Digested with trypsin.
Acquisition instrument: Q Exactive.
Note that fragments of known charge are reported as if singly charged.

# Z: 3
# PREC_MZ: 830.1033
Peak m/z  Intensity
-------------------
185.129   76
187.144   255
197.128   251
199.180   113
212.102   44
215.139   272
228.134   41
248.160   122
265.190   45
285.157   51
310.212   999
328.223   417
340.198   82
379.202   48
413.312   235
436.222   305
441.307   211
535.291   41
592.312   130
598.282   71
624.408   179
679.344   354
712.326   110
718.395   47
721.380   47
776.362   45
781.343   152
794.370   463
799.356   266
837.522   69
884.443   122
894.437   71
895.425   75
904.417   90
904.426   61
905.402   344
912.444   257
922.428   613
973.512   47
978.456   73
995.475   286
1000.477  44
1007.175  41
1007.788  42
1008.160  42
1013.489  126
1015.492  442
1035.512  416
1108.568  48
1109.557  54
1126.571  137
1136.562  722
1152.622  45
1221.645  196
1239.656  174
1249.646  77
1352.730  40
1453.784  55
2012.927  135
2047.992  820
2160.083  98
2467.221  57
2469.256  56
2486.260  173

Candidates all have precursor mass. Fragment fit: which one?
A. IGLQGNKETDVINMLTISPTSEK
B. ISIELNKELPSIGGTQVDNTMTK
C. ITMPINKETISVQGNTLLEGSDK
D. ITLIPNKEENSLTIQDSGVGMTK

Option D.

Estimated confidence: 0.99
Identified fragments: {"248.160": "y2+", "379.202": "y3+", "436.222": "y4+", "535.291": "y5+", "592.312": "y6+", "679.344": "y7+", "794.370": "y8+", "922.428": "y9+", "1035.512": "y10+", "1136.562": "y11+", "1249.646": "y12+", "2047.992": "y19+", "215.139": "b2+", "328.223": "b3+", "441.307": "b4+", "1152.622": "b10+", "1239.656": "b11+", "1352.730": "b12+", "1453.784": "b13+", "776.362": "y8-H2O+", "904.417": "y9-H2O+", "905.402": "y9-NH3+", "1015.492": "y19-H2O++", "197.128": "b2-H2O+", "310.212": "b3-H2O+", "1221.645": "b11-H2O+", "718.395": "b13-H2O++", "187.144": "a2+", "413.312": "a4+", "212.102": "PN internal", "340.198": "PNK internal", "598.282": "PNKEE internal", "712.326": "PNKEEN internal"}